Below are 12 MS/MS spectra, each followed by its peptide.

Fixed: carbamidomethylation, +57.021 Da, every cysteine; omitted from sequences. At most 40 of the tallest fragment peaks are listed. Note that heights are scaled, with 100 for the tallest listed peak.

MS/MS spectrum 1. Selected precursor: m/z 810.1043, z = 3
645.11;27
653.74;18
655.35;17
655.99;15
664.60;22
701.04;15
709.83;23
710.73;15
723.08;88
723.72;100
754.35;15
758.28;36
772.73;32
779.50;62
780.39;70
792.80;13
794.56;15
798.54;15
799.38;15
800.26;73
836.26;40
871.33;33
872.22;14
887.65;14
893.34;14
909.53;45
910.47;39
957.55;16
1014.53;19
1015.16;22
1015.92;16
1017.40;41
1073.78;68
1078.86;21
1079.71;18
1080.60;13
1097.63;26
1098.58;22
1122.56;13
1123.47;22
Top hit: [+42.0106]-AASEDELLLPRLPELFETSKK
Confidence in the match: 0.90
PTMs: acetylation on the N-terminus
Monoisotopic mass: 2427.2897 Da
Mass error: +0.6 ppm
Protein match: Immunoglobulin-binding protein 1 (Igbp1, Q61249)
Residues: 2-22
Taxon: Mus musculus
Observed mass: 2427.291 Da
Residues the ladder does not order: S3-E4, P10-K21
Peak identities: [(723.08, "y12^2"), (779.50, "y13^2"), (836.26, "y14^2"), (957.55, "y16^2"), (1014.53, "y17^2"), (1122.56, "y19^2"), (772.73, "y20^3"), (645.11, "b6"), (758.28, "b7"), (871.33, "b8"), (872.22, "b8 iso1")]

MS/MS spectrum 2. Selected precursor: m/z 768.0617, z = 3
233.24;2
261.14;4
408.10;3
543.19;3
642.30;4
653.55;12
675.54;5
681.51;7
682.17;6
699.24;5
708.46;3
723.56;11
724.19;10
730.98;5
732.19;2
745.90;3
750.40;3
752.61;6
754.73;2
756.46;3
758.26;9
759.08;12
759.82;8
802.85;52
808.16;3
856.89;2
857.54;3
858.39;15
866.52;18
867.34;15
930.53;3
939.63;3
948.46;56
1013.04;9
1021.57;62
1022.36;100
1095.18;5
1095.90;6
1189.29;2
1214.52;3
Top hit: IFFYQSAYDAEQVPQALRR
Confidence in the match: 0.90
PTMs: none
Monoisotopic mass: 2301.1542 Da
Mass error: +3.9 ppm
Protein match: Neutrophil cytosol factor 4 (Ncf4, P97369)
Residues: 131-149
Taxon: Mus musculus
Observed mass: 2301.163 Da
Residues the ladder does not order: A7-R19
Peak identities: [(759.08, "y13^2"), (802.85, "y14^2"), (866.52, "y15^2"), (948.46, "y16^2"), (1021.57, "y17^2"), (1095.18, "y18^2"), (261.14, "b2"), (408.10, "b3"), (699.24, "b5"), (682.17, "b5-NH3"), (543.19, "a4"), (758.26, "a6"), (723.56, "y12^2 or b12-H2O^2")]

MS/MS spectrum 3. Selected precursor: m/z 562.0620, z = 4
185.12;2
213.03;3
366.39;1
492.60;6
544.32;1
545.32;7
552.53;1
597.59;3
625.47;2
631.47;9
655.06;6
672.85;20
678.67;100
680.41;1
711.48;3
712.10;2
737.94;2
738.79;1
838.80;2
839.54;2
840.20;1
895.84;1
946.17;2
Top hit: IVAATLSDPELFKEWKGNVK
Confidence in the match: 0.90
PTMs: none
Monoisotopic mass: 2244.2154 Da
Mass error: +1.5 ppm
Protein match: Aspartate aminotransferase, cytoplasmic (Got1, P05201)
Residues: 306-325
Taxon: Mus musculus
Observed mass: 2244.219 Da
Residues the ladder does not order: L6-D8, P9-W15, K16-K20
Peak identities: [(545.32, "y5"), (492.60, "y12^3"), (597.59, "y15^3"), (631.47, "y16^3"), (655.06, "y17^3"), (678.67, "y18^3"), (711.48, "y19^3"), (213.03, "b2"), (185.12, "a2"), (672.85, "y18-NH3^3 or y18-H2O^3")]

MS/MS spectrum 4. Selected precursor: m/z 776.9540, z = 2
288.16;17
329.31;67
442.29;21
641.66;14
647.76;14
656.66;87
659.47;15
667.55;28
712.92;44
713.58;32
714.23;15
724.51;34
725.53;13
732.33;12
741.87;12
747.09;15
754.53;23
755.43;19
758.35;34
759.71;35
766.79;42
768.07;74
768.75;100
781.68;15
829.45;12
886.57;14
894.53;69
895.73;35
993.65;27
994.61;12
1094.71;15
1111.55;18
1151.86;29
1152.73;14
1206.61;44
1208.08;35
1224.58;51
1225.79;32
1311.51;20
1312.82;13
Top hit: KLCGTVLGGPKLPGR
Confidence in the match: 0.99
PTMs: only the fixed ones
Monoisotopic mass: 1551.8919 Da
Mass error: +1.0 ppm
Protein match: Cathepsin B (Ctsb, P10605)
Residues: 57-71
Taxon: Mus musculus
Observed mass: 1551.893 Da
Residues the ladder does not order: P10-K11, P13-R15
Peak identities: [(329.31, "y3"), (667.55, "y6"), (724.51, "y7"), (781.68, "y8"), (894.53, "y9"), (993.65, "y10"), (1094.71, "y11"), (1151.86, "y12"), (1311.51, "y13"), (656.66, "y13^2"), (712.92, "y14^2"), (659.47, "b6"), (829.45, "b8"), (886.57, "b9"), (1111.55, "b11"), (1224.58, "b12"), (754.53, "b7-H2O"), (442.29, "y4 or b4-NH3"), (768.07, "parent-H2O^2"), (725.53, "y7 iso1"), (895.73, "y9 iso1"), (994.61, "y10 iso1"), (1152.73, "y12 iso1")]

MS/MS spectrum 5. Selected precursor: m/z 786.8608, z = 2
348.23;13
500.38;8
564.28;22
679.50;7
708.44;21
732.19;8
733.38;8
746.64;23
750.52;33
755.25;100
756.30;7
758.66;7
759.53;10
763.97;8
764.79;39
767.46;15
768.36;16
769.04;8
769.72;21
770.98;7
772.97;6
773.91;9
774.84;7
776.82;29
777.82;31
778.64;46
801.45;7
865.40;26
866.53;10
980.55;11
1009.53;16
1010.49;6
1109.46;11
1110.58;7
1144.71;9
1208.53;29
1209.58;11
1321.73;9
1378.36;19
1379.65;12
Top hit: GFCLPPHCSRGER
Confidence in the match: 0.90
PTMs: only the fixed ones
Monoisotopic mass: 1571.7086 Da
Mass error: -1.0 ppm
Protein match: Creatine kinase B-type (Ckb, Q04447)
Residues: 139-151
Taxon: Mus musculus
Observed mass: 1571.707 Da
Residues the ladder does not order: F2-C3, L4-H7, C8-R13
Peak identities: [(764.79, "y6"), (1208.53, "y10"), (758.66, "y12^2"), (980.55, "y8-H2O"), (777.82, "parent-H2O^2"), (1209.58, "y10 iso1")]

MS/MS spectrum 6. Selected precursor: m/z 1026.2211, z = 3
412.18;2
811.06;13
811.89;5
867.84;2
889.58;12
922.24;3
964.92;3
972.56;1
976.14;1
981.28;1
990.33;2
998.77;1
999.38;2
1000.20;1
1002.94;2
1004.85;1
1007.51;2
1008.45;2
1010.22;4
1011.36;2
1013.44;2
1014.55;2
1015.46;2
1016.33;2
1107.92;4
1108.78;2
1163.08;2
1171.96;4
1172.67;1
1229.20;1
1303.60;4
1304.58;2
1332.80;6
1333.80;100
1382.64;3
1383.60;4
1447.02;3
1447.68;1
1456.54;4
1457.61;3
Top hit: AIGAVPLIQGEYMIPCEKVSSLPTVYLK
Confidence in the match: 0.90
PTMs: only the fixed ones
Monoisotopic mass: 3075.6389 Da
Mass error: +0.9 ppm
Observed mass: 3075.641 Da
Residues the ladder does not order: A1-I2, G3-A4, P6-I8, G10-M13, P15-K28
Peak identities: [(811.06, "y14^2"), (867.84, "y15^2"), (1107.92, "y19^2"), (1171.96, "y20^2"), (889.58, "y23^3"), (1382.64, "y24^2"), (1447.02, "y26^2"), (964.92, "y26^3"), (412.18, "b5")]

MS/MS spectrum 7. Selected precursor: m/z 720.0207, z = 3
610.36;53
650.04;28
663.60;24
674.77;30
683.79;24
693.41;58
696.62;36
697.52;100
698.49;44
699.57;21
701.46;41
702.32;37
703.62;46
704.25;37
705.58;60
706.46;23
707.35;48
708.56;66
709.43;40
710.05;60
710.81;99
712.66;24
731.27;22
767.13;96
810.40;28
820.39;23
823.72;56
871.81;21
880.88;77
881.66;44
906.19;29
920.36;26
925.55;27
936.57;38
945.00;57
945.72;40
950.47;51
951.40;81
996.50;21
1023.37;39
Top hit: LGVQDLFSSSKADLSGM[+15.9949]SGSR
Confidence in the match: 0.99
PTMs: oxidation on M17
Monoisotopic mass: 2157.0372 Da
Mass error: +1.4 ppm
Observed mass: 2157.040 Da
Residues the ladder does not order: S9-K11, G16-S18, G19-R21
Peak identities: [(610.36, "y6"), (697.52, "y7"), (810.40, "y8"), (925.55, "y9"), (996.50, "y10"), (650.04, "y13^2"), (693.41, "y14^2"), (767.13, "y15^2"), (823.72, "y16^2"), (880.88, "y17^2"), (945.00, "y18^2"), (663.60, "y19^3"), (1023.37, "y20^2"), (674.77, "b13^2"), (731.27, "b14^2"), (920.36, "b18^2"), (698.49, "y7 iso1")]

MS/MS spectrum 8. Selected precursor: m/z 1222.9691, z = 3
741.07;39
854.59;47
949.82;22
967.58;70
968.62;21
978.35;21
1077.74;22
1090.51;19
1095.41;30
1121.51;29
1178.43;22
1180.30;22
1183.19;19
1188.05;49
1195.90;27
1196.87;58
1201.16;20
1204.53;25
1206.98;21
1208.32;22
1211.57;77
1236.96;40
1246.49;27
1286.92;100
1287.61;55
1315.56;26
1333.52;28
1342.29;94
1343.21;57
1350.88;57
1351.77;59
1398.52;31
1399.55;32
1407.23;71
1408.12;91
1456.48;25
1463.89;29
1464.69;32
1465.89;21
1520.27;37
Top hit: VADILTQLLQTDDSAEFNLVNNALLSIFKM[+15.9949]DAK
Confidence in the match: 0.90
PTMs: oxidation on M30
Monoisotopic mass: 3665.8862 Da
Mass error: -0.2 ppm
Protein match: Apoptosis inhibitor 5 (Api5, O35841)
Residues: 98-130
Taxon: Mus musculus
Observed mass: 3665.885 Da
Residues the ladder does not order: V1-I4, L5-Q7, A15-N22, A23-K33
Peak identities: [(1077.74, "y19^2"), (1121.51, "y20^2"), (1286.92, "y23^2"), (1350.88, "y24^2"), (1407.23, "y25^2"), (1463.89, "y26^2"), (1090.51, "y29^3"), (854.59, "b8"), (967.58, "b9"), (1095.41, "b10"), (1196.87, "b11"), (1208.32, "b22^2"), (968.62, "b9 iso1")]

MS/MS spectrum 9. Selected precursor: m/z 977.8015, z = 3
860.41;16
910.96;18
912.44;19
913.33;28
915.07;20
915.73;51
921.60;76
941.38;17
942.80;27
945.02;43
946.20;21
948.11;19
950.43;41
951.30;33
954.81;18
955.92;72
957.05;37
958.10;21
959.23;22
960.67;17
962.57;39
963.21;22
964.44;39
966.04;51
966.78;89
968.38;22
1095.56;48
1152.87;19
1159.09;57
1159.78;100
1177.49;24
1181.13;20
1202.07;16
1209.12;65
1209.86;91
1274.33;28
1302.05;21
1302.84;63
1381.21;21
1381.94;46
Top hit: VAGTGEGGLEELVEELNSGKVM[+15.9949]YAFCR
Confidence in the match: 0.90
PTMs: oxidation on M22
Monoisotopic mass: 2930.3790 Da
Mass error: +1.2 ppm
Protein match: Drebrin-like protein (Dbnl, Q62418)
Residues: 42-68
Taxon: Mus musculus
Observed mass: 2930.383 Da
Residues the ladder does not order: G3-T4, G5-E6, G7-L9, L12-V13, E14-G19, V21-R27
Peak identities: [(962.57, "y7"), (860.41, "y14^2"), (966.78, "y16^2"), (1095.56, "y18^2"), (1209.12, "y21^2"), (1302.05, "y23^2"), (1381.21, "y25^2"), (945.02, "y26^3"), (921.60, "b19^2"), (912.44, "b19-H2O^2")]

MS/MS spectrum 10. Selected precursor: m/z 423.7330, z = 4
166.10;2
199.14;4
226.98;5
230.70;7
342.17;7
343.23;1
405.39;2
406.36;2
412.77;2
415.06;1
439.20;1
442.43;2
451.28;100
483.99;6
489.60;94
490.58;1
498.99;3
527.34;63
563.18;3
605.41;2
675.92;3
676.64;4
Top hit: ILDPEKLFFEERR
Confidence in the match: 0.99
PTMs: none
Monoisotopic mass: 1690.9043 Da
Mass error: -0.8 ppm
Protein match: N-acetylglucosamine-6-phosphate deacetylase (Amdhd2, Q8JZV7)
Residues: 38-50
Taxon: Mus musculus
Observed mass: 1690.903 Da
Residues the ladder does not order: E5-K6, F8-E10, E11-R13
Peak identities: [(230.70, "y3^2"), (498.99, "y7^2"), (675.92, "y10^2"), (451.28, "y10^3"), (489.60, "y11^3"), (527.34, "y12^3"), (226.98, "b2"), (342.17, "b3"), (439.20, "b4"), (405.39, "b7^2"), (199.14, "a2")]

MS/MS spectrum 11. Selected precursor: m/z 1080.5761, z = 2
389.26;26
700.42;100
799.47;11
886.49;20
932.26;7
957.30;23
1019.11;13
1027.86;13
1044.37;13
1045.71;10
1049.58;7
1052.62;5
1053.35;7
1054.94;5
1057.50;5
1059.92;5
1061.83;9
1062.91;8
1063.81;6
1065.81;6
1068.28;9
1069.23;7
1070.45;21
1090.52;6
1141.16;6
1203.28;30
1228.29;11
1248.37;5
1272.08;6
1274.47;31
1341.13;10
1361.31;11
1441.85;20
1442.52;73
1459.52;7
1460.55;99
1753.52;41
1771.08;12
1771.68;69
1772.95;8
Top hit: GVDIYTGLLSALASVPTLPGES
Confidence in the match: 0.90
PTMs: none
Monoisotopic mass: 2159.1362 Da
Mass error: +0.7 ppm
Protein match: Aminoacylase-1 (Acy1, Q99JW2)
Residues: 387-408
Taxon: Mus musculus
Observed mass: 2159.138 Da
Residues the ladder does not order: G1-L9, P16-L18, P19-S22
Peak identities: [(700.42, "y7"), (799.47, "y8"), (886.49, "y9"), (957.30, "y10"), (1070.45, "y11"), (1141.16, "y12"), (1228.29, "y13"), (932.26, "b9"), (1019.11, "b10"), (1090.52, "b11"), (1203.28, "b12"), (1274.47, "b13"), (1361.31, "b14"), (1460.55, "b15"), (1771.68, "b18"), (1053.35, "y11-NH3"), (1442.52, "b15-H2O")]

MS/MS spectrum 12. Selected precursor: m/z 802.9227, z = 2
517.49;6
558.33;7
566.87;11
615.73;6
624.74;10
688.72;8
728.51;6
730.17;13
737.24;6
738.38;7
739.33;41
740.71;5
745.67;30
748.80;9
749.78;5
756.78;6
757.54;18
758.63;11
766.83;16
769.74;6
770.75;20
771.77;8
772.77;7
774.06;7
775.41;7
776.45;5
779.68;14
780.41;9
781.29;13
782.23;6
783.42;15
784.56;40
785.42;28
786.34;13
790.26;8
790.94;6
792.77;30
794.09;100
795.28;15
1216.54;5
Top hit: DIEDESTGLKKIEK
Confidence in the match: 0.99
PTMs: none
Monoisotopic mass: 1603.8305 Da
Mass error: +0.2 ppm
Protein match: Leukocyte elastase inhibitor A (Serpinb1a, Q9D154)
Residues: 235-248
Taxon: Mus musculus
Observed mass: 1603.831 Da
Residues the ladder does not order: I2-E3, E5-T7, G8-K10, I12-K14
Peak identities: [(517.49, "y4"), (566.87, "y10^2"), (624.74, "y11^2"), (745.67, "y13^2"), (790.26, "b7"), (1216.54, "b11"), (794.09, "parent-H2O^2")]

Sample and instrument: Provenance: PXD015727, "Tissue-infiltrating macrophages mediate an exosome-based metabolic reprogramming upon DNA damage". Material from Mus musculus was analysed. Proteins were proteolysed with trypsin. MS instrument: LTQ Orbitrap. The fragment scans are low resolution (about ±0.5 m/z).